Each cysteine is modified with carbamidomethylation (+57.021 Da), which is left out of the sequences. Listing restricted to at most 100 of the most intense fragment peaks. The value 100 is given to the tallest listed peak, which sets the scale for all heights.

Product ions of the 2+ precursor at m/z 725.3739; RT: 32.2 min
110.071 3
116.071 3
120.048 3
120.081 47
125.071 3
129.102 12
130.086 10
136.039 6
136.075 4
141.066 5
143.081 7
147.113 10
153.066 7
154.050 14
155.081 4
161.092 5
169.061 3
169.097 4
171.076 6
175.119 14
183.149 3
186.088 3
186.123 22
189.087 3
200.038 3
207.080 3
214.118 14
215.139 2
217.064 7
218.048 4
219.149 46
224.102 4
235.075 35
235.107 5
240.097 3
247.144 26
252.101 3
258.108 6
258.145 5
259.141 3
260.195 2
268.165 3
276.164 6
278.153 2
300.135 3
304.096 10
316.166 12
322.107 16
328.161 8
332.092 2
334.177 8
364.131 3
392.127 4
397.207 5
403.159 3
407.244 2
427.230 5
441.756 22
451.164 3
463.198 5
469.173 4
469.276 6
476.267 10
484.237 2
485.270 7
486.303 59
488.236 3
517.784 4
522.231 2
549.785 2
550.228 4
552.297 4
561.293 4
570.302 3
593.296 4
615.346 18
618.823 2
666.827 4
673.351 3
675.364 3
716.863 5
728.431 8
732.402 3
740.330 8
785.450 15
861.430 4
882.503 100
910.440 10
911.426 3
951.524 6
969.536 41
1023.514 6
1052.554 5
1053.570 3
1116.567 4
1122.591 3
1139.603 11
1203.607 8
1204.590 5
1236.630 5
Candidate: VFSM(ox)SPGLEPLTR
Confidence in the match: near certain
Chemical formula: C64H104N16O20S | Calculated monoisotopic mass: 1448.7334 Da | Mass error: -0.1 ppm | Bonds covered: 10 of 12 | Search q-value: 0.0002
Peaks accounted for: 120.081 [F immonium], 155.081 [PG internal], 175.119 [y1], 207.080 [SM(ox)-CO internal], 215.139 [LT internal], 217.064 [SM(ox)-H2O internal], 219.149 [a2], 235.075 [SM(ox) internal], 235.107 [FS internal], 247.144 [b2], 259.141 [y2-NH3], 268.165 [PGL internal], 276.164 [y2], 304.096 [SM(ox)S-H2O internal], 316.166 [b3-H2O], 322.107 [SM(ox)S internal], 334.177 [b3], 397.207 [PGLE internal], 441.756 [y8++], 463.198 [b4-H2O], 469.173 [FSM(ox)S internal], 469.276 [y4-NH3], 476.267 [y9-H2O++], 485.270 [y9++], 486.303 [y4], 549.785 [y10-H2O++], 550.228 [b5-H2O], 593.296 [y11-H2O++], 615.346 [y5], 666.827 [y12-H2O++], 716.863 [precursor-NH3++], 728.431 [y6], 785.450 [y7], 882.503 [y8], 951.524 [y9-H2O], 969.536 [y9], 1116.567 [y10], 1139.603 [y11-CH4SO], 1203.607 [y11]

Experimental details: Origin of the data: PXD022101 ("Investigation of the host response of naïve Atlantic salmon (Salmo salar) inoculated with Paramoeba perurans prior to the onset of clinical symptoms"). The origin of the sample is Salmo salar. Sample conditions: material: blood serum. Protease: trypsin. Instrument: Q Exactive, HCD.